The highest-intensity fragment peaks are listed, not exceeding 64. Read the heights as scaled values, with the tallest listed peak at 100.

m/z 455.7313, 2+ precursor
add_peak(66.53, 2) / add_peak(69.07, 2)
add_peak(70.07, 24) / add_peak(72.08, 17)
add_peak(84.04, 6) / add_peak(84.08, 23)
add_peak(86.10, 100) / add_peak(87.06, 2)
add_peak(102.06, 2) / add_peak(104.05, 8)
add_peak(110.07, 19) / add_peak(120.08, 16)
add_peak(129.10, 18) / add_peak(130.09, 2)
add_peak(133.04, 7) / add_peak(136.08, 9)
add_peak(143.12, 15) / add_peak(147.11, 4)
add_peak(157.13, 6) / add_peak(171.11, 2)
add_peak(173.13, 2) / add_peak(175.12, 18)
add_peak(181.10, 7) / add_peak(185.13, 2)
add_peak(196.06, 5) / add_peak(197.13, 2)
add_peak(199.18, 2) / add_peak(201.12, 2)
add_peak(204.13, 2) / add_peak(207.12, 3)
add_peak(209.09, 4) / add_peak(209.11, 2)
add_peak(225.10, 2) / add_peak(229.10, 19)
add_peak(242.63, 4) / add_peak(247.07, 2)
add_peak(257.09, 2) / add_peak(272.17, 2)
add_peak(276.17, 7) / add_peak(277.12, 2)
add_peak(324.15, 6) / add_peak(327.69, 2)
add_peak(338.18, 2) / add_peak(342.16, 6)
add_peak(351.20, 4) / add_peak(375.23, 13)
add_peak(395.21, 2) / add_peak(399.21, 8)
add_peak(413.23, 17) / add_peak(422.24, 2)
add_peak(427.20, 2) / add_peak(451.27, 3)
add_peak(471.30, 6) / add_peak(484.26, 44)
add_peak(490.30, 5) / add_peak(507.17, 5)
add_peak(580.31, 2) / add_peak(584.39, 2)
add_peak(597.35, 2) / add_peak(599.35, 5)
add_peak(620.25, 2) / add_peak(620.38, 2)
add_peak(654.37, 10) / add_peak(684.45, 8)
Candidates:
- C(pyrocam)LGIAHTR 75%
- none of these 25%
Measured neutral mass: 909.448 Da
Peak identities: {"86.10": "immonium L/I", "110.07": "immonium H", "143.12": "int. LG-CO", "157.13": "int. IA-CO", "171.11": "int. LG", "175.12": "y1", "185.13": "int. IA", "229.10": "a2", "242.63": "y4++", "257.09": "b2", "276.17": "y2", "327.69": "y6++", "395.21": "y3-H2O", "399.21": "a4", "413.23": "y3", "427.20": "b4", "484.26": "y4", "597.35": "y5", "654.37": "y6"}

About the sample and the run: The proteins had been digested by trypsin. Measured on Q Exactive Plus.